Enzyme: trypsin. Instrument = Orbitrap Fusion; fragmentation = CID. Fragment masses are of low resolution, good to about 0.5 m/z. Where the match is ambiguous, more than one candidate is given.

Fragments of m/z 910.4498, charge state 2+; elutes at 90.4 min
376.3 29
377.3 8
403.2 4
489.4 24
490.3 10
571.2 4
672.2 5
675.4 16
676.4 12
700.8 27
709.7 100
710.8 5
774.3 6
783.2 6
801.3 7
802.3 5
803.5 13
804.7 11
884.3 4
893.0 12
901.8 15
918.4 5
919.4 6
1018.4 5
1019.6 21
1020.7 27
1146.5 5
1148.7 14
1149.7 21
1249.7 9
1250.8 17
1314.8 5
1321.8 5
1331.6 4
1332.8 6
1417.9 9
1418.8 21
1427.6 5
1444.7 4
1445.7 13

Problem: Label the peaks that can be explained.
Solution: 376.3 is y1 | 377.3 is y1 M+1 | 403.2 is b4 | 489.4 is y2 | 490.3 is y2 M+1 | 571.2 is b6 | 672.2 is b7 | 675.4 is y3 | 709.7 is y10++ | 783.2 is b8-H2O | 801.3 is b8 | 802.3 is b8 M+1 | 803.5 is y4 | 884.3 is b9-H2O | 901.8 is precursor-H2O++ | 918.4 is y5 | 1019.6 is y6 | 1148.7 is y7 | 1249.7 is y8 | 1331.6 is b12 | 1417.9 is y10 | 1427.6 is b13-NH3 | 1444.7 is b13

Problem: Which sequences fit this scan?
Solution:
* TGDEPATETDQWLK[+229.1629], 99%

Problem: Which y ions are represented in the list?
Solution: y1, y2, y3, y4, y5, y6, y7, y8 and y10.

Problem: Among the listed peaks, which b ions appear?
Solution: b4, b6, b7, b8, b12 and b13.